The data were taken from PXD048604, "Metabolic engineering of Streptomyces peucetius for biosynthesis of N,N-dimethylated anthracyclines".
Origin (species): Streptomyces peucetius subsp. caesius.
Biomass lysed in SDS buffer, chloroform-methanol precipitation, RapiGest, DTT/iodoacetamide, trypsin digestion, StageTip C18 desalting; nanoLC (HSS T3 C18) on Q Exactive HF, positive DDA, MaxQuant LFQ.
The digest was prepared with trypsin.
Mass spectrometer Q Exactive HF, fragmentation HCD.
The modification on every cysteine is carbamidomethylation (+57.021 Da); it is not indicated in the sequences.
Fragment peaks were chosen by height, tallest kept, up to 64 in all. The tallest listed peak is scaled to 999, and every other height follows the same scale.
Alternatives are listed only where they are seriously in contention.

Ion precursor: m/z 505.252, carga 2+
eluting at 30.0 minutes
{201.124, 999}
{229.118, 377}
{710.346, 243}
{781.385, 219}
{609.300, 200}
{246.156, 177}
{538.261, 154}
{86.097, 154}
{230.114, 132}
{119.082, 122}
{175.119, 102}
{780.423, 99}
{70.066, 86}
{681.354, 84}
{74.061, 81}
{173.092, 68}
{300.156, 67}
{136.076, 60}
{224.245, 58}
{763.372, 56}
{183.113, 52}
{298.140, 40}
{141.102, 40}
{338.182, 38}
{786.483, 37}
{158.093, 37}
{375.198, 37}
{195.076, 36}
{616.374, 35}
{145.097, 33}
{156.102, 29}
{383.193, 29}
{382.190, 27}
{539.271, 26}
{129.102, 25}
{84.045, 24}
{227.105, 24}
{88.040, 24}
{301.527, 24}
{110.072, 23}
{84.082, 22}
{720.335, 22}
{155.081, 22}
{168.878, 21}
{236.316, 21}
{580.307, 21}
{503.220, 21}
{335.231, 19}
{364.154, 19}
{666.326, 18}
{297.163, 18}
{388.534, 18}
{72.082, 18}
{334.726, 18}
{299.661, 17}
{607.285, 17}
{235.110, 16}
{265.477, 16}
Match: DLATAYEAR [99%]
PTMs: none | Calculated mass: 1008.4876 Da | Precursor neutral mass: 1008.489 Da
Peak assignments:
y1 175.119
y2 246.156
y3 375.198
y4 538.261
y5 609.300
y6 710.346
y7 781.385
b2 229.118
b3 300.156
y1-NH3 158.093
y7-H2O 763.372
y7-H2O^2 382.190
b4-H2O 383.193
a1 88.040
a2 201.124
int. AT-CO 145.097
int. AT-H2O 155.081
int. AT 173.092
int. AY 235.110
immonium T 74.061
immonium E-H2O 84.045
immonium L/I 86.097
immonium Y 136.076